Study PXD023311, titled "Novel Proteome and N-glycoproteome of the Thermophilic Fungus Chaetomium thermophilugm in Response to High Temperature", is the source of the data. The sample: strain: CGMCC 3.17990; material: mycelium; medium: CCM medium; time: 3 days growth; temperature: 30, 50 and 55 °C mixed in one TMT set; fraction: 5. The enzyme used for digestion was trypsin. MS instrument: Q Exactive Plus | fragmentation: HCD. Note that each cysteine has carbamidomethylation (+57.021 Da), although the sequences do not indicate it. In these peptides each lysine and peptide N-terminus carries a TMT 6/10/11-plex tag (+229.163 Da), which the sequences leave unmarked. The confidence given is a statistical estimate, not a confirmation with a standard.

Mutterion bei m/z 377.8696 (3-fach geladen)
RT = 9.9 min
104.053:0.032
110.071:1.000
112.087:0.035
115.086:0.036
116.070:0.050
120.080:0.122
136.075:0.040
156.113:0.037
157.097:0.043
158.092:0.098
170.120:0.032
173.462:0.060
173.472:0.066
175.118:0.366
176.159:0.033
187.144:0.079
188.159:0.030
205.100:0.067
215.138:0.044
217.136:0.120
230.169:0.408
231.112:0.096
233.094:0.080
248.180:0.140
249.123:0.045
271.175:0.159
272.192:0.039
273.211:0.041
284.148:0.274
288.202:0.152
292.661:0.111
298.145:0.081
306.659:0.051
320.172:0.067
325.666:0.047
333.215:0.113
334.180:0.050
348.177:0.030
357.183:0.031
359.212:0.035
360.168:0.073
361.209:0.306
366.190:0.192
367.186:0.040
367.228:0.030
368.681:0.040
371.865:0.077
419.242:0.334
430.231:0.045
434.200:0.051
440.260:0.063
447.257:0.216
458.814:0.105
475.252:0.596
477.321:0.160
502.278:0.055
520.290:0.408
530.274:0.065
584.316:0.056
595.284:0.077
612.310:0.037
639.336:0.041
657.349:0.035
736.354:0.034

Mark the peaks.
* 175.118 = y1
* 288.202 = y2
* 419.242 = y3
* 520.290 = y4
* 657.349 = y5
* 361.209 = b1
* 475.252 = b2
* 612.310 = b3
* 306.659 = b3++
* 357.183 = b4++
* 158.092 = y1-NH3
* 271.175 = y2-NH3
* 502.278 = y4-H2O
* 639.336 = y5-H2O
* 320.172 = y5-H2O++
* 595.284 = b3-NH3
* 298.145 = b3-NH3++
* 348.177 = b4-H2O++
* 333.215 = a1
* 447.257 = a2
* 584.316 = a3
* 371.865 = prec-H2O+++
* 205.100 = int TM-CO
* 233.094 = int TM
* 104.053 = Imm-M
* 110.071 = Imm-H
* 112.087 = Imm-R-NH3
* 230.169 = intact tag

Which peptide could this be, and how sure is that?
MNHTMIR, probability 0.99

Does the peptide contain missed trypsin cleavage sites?
None present.

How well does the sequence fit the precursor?
We calculate m/z 377.8703, so the error is -1.9 ppm.

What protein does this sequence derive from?
Lactoylglutathione lyase (CTHT_0043200, G0SAR3, Chaetomium thermophilum), residues 171 to 177.

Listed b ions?
b1, b2, b3 and b4.